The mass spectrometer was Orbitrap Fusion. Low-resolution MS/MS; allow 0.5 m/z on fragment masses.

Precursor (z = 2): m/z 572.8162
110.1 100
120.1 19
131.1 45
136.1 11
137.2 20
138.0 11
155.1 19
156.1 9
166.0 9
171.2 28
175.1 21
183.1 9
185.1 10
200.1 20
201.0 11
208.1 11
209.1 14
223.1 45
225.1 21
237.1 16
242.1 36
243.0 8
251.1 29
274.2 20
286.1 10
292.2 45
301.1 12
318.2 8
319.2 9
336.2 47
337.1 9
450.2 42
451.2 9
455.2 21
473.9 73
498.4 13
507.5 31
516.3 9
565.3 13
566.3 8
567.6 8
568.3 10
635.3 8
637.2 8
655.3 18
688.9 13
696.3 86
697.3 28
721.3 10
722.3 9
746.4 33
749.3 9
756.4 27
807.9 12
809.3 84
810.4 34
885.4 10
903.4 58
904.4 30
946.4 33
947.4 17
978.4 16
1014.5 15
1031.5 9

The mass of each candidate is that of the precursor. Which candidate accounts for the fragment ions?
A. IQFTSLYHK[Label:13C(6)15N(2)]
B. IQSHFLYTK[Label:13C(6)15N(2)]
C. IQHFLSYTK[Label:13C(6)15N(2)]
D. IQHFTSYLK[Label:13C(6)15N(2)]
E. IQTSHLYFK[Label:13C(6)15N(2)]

Result: A, IQFTSLYHK[Label:13C(6)15N(2)]. Matched b and y fragment ions: 10 for A, 5 for B, 5 for C, 5 for D and 6 for E.

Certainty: almost certain
Peak annotations: 110.1 (imm H), 120.1 (imm F), 136.1 (imm Y), 137.2 (y1-H2O), 155.1 (y1), 225.1 (b2-NH3), 242.1 (b2), 274.2 (y2-H2O), 292.2 (y2), 455.2 (y3), 516.3 (y8^2), 568.3 (y4), 637.2 (y5-H2O), 655.3 (y5), 756.4 (y6), 885.4 (y7-H2O), 903.4 (y7), 904.4 (y7 iso1), 1014.5 (y8-NH3), 1031.5 (y8)